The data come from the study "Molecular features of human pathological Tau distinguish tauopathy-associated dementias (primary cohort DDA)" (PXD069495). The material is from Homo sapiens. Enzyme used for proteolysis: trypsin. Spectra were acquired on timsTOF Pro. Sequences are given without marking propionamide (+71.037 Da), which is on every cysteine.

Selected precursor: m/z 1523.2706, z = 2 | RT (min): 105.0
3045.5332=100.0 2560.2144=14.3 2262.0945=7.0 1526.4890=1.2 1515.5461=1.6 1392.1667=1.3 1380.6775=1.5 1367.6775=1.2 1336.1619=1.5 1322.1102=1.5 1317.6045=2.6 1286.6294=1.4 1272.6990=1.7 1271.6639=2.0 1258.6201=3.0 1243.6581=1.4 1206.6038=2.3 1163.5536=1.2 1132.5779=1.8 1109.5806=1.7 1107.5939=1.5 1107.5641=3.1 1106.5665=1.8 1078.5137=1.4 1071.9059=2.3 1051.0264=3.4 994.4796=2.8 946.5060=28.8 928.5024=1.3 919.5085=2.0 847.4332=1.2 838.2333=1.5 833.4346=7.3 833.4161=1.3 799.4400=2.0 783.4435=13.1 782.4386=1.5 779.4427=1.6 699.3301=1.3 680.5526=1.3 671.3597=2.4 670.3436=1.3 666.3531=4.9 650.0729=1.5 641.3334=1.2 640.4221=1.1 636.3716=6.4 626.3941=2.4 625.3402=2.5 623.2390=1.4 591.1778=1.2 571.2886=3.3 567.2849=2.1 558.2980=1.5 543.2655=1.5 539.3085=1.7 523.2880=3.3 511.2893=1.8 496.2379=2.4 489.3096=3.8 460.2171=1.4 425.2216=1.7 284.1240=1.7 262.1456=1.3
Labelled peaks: 496.2379: y4, 567.2849: y5 +A, 666.3531: y6 +V, 779.4427: y7 +I, 1106.5665: y10 +PTE, 489.3096: b4, 636.3716: b5 +F, 783.4435: b6 +F, 946.5060: b7 +Y, 1271.6639: b10 +PLD, 928.5024: b7-H2O, 3045.5332: prec, 571.2886: internal-LFFY
Best hit: YLVLFFYPLDFTFVCPTEIVAFSDK
Assignment confidence: 0.90
PTMs: only the fixed ones; Monoisotopic mass: 3044.5286 Da; Cleavages seen: 10 of 24; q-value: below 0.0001; Taxon: Homo sapiens; Neutral mass: 3044.527 Da; Residues whose order the peaks leave open: Y1-L4, P8-D10, F11-C15, P16-E18, F22-K25